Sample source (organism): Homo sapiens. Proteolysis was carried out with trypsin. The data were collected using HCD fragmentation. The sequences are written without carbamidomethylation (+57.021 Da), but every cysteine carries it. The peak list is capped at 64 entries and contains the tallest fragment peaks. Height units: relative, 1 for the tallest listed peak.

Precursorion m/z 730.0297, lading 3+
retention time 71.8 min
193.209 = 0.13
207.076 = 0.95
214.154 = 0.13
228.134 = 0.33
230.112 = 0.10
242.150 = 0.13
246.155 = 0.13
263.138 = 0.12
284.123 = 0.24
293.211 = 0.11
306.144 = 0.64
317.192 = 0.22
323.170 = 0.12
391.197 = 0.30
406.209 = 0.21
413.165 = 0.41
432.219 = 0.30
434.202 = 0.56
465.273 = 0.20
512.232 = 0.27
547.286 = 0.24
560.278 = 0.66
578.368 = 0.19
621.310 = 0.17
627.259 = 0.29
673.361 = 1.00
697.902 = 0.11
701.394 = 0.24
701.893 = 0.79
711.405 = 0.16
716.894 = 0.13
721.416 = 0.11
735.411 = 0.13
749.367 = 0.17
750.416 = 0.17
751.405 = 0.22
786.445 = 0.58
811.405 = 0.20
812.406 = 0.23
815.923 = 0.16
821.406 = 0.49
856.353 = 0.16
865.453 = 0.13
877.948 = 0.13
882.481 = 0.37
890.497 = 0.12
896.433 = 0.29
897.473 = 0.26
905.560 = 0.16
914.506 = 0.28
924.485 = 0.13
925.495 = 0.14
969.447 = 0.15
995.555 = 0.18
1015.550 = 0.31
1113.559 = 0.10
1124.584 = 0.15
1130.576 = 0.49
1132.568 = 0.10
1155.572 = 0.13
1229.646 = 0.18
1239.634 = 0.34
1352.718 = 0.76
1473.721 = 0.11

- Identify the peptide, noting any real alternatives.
  [Carbamyl]-YVQLPADEVDTQLLQDAAR
Probability: 0.99

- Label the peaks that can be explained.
  207.076 b1; 214.154 int QL-CO; 228.134 int VQ; 230.112 int TQ; 242.150 int QL; 246.155 y2; 284.123 int PAD; 306.144 b2; 317.192 y3; 406.209 a3; 413.165 int PADE; 432.219 y4; 434.202 b3; 512.232 int PADEV; 547.286 b4; 560.278 y5; 627.259 int PADEVD; 673.361 y6; 786.445 y7; 821.406 y15^2+; 877.948 y16^2+; 897.473 y8-NH3; 914.506 y8; 1015.550 y9; 1113.559 y10-NH3; 1130.576 y10; 1229.646 y11; 1473.721 y13

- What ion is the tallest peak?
  The ion y6 accounts for m/z 673.361: the last 6 residues (LQDAAR), charge 1+.

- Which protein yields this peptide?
  U6 snRNA-associated Sm-like protein LSm2 (LSM2, Q9Y333), residues 69 to 87.

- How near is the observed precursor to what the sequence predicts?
  That is an error of -6.2 ppm, since the calculated m/z is 730.0342.